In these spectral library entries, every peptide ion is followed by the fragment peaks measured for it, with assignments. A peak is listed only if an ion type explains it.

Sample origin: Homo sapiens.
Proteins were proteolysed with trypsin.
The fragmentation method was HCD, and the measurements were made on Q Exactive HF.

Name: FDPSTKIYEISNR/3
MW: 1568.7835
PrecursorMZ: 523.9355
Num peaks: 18
120.081 100 immonium F
136.076 13 immonium Y
175.119 23 y(1)
235.108 34 a(2)
263.102 22 b(2)
376.194 18 y(3)
414.232 9 int(PSTK)
436.569 33 y(11) 3+
489.278 26 y(4)
511.782 10 y(8) 2+
527.318 9 int(PSTKI)
562.308 8 y(9) 2+
605.825 21 y(10) 2+
618.318 21 y(5)
654.351 44 y(11) 2+
781.384 56 y(6)
894.467 31 y(7)
1022.553 9 y(8)
Confidence in the match: almost certain, 99%

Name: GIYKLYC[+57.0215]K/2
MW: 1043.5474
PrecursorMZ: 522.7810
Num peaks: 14
84.081 40 immonium K-NH3
86.097 60 immonium L/I
129.103 94 y(1)-H2O
130.087 30 y(1)-NH3
133.044 14 immonium C(cam)
136.076 72 immonium Y
143.118 100 a(2)
147.113 21 y(1)
307.143 30 y(2)
437.729 28 y(6) 2+
470.207 31 y(3)
583.292 41 y(4)
711.382 37 y(5)
874.446 30 y(6)
Confidence in the match: almost certain, 99%

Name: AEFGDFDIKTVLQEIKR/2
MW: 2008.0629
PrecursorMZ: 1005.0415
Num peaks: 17
175.119 64 y(1)
201.087 30 b(2)
320.124 30 int(FGD)
520.205 23 b(5)
667.270 20 b(6)
673.400 32 y(5)
745.440 50 y(12) 2+
782.299 27 b(7)
786.477 37 y(6)
885.559 22 y(7)
904.998 85 y(15) 2+
986.605 100 y(8)
996.045 33 prec-H2O 2+
996.525 36 prec-NH3 2+
1114.683 76 y(9)
1227.777 32 y(10)
1342.795 42 y(11)
Confidence in the match: almost certain, 99%